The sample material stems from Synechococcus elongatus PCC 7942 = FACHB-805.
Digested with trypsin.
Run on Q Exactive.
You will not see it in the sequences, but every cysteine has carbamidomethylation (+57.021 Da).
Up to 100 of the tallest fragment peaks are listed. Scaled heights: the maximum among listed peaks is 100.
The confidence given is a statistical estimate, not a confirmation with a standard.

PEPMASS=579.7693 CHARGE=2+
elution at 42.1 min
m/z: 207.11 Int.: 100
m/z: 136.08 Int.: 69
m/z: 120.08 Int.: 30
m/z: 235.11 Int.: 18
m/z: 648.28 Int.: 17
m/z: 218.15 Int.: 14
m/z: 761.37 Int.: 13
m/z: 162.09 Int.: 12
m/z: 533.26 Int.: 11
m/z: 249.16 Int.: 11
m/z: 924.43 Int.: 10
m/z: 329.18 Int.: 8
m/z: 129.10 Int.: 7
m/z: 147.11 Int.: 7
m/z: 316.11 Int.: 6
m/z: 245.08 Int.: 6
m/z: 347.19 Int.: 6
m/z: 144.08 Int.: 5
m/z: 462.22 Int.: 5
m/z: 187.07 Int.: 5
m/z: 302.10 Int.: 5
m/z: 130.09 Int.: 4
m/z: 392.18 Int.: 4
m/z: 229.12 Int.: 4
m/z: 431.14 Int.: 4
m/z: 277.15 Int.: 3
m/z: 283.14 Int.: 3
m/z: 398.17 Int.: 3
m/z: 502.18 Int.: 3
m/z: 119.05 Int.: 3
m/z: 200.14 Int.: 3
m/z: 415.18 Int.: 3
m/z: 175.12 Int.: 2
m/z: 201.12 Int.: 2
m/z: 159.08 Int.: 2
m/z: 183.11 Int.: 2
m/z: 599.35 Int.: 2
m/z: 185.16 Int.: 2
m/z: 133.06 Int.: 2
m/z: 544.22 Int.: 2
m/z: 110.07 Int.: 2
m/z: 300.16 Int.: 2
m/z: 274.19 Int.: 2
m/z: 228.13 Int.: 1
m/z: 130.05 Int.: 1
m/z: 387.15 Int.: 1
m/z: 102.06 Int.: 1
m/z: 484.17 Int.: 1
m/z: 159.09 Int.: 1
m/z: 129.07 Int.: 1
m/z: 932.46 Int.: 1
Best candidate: SFYLDADEAK (almost certain)
Modifications: none
Explained intensity: 89%
Bond coverage: 8 of 9
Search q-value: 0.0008
Observed mass: 1157.524 Da
Order not shown by the fragments: S1-F2
Annotation:
m/z 102.06: E immonium
m/z 120.08: F immonium
m/z 129.10: y1-H2O
m/z 130.09: y1-NH3
m/z 136.08: Y immonium
m/z 147.11: y1
m/z 159.08: int. DA-CO
m/z 187.07: int. DA
m/z 200.14: y2-H2O
m/z 201.12: y2-NH3
m/z 207.11: a2
m/z 218.15: y2
m/z 229.12: int. LD
m/z 235.11: b2
m/z 245.08: int. DE
m/z 249.16: int. YL-CO
m/z 277.15: int. YL
m/z 300.16: int. LDA
m/z 302.10: int. DAD
m/z 316.11: int. ADE
m/z 329.18: y3-H2O
m/z 347.19: y3
m/z 387.15: int. ADEA
m/z 392.18: int. YLD
m/z 398.17: b3
m/z 415.18: int. LDAD
m/z 431.14: int. DADE
m/z 462.22: y4
m/z 533.26: y5
m/z 648.28: y6
m/z 761.37: y7
m/z 924.43: y8